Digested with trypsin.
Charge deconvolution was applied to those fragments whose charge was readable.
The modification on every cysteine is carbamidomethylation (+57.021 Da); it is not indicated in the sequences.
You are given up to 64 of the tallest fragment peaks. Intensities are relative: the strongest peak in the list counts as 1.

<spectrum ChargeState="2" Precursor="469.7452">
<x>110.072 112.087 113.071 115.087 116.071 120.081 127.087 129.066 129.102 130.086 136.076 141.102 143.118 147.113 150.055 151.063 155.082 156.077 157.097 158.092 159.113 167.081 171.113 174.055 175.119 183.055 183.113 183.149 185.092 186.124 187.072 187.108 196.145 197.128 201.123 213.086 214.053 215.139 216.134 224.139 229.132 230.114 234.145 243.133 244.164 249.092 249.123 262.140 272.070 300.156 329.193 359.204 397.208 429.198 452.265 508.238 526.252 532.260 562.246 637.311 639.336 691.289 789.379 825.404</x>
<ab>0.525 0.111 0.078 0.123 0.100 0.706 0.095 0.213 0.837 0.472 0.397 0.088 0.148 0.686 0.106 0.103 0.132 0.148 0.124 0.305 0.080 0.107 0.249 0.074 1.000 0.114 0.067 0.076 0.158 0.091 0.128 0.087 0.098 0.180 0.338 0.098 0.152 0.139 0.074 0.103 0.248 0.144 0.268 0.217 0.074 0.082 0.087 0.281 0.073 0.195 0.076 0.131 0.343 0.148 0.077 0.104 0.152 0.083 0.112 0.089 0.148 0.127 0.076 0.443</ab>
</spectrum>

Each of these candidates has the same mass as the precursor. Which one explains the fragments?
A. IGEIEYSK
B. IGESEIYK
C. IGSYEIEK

IGEIEYSK, labeled A. Matched b and y ions per candidate: 8 for A, 5 for B and 3 for C.

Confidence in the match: 0.99
Peak assignments:
* 129.102 = y1-H2O
* 147.113 = y1
* 130.086 = y1-NH3
* 825.404 = y7
* 136.076 = immonium Y
* 397.208 = y3
* 234.145 = y2
* 171.113 = b2
* 300.156 = b3
* 526.252 = y4
* 143.118 = a2
* 429.198 = internal-GEIE
* 639.336 = y5
* 508.238 = y4-H2O
* 216.134 = y2-H2O